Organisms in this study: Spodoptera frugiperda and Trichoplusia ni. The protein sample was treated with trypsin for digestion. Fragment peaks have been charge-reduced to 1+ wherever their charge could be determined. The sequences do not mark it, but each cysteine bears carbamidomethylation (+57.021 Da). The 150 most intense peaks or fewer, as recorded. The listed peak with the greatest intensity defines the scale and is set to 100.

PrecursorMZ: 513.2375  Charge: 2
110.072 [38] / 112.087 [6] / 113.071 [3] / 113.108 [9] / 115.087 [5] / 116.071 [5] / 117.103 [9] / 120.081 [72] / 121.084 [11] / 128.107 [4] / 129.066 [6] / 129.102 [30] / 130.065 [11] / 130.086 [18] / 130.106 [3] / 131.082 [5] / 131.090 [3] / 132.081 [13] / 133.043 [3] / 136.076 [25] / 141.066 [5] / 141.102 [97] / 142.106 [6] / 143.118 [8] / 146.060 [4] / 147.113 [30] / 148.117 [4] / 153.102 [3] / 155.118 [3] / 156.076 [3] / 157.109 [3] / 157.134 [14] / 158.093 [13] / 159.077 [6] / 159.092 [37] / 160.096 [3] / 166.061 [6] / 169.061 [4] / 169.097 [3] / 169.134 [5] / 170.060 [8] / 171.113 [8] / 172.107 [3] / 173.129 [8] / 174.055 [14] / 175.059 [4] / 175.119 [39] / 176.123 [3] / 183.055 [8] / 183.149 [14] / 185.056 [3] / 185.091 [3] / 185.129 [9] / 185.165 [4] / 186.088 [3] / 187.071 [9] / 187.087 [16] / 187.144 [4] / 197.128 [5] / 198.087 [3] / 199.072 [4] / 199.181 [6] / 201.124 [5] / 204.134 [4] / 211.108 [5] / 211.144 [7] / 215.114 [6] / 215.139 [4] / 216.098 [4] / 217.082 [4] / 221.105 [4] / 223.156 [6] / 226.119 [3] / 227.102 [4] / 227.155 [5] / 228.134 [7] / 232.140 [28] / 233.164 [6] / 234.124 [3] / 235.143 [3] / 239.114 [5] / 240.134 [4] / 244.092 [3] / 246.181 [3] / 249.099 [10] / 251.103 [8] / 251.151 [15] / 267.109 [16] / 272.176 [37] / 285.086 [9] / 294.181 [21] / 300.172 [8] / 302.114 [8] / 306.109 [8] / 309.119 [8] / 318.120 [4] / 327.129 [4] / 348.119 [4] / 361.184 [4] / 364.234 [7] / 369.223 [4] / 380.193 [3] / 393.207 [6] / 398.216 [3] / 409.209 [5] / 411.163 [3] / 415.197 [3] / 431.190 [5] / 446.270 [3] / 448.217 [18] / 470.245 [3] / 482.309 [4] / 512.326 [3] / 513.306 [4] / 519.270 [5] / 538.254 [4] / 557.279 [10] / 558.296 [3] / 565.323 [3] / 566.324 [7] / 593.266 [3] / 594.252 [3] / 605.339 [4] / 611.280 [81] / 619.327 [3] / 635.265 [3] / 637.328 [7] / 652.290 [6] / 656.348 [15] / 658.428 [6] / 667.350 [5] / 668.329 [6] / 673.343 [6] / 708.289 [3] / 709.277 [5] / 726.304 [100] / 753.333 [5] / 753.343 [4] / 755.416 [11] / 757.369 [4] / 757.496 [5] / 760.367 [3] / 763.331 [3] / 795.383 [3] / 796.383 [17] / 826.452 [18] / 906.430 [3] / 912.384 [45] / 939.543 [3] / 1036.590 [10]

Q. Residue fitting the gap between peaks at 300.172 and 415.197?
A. A residue mass of 115.027, that of aspartate (D), matches the observed gap of 115.025.

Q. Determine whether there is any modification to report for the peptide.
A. No, none.

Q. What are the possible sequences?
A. IWDYSEGR (0.99)

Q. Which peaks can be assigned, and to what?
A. 112.087 immonium R-NH3, 136.076 immonium Y, 157.109 y1-H2O, 158.093 y1-NH3, 159.092 immonium W, 160.096 immonium W isotope, 175.119 y1, 176.123 y1 isotope, 215.114 y2-NH3, 216.098 y4-NH3 2+, 232.140 y2, 272.176 a2, 300.172 b2, 361.184 y3, 415.197 b3, 431.190 y4-NH3, 448.217 y4, 593.266 y5-H2O, 594.252 y5-NH3, 611.280 y5, 708.289 y6-H2O, 709.277 y6-NH3, 726.304 y6, 912.384 y7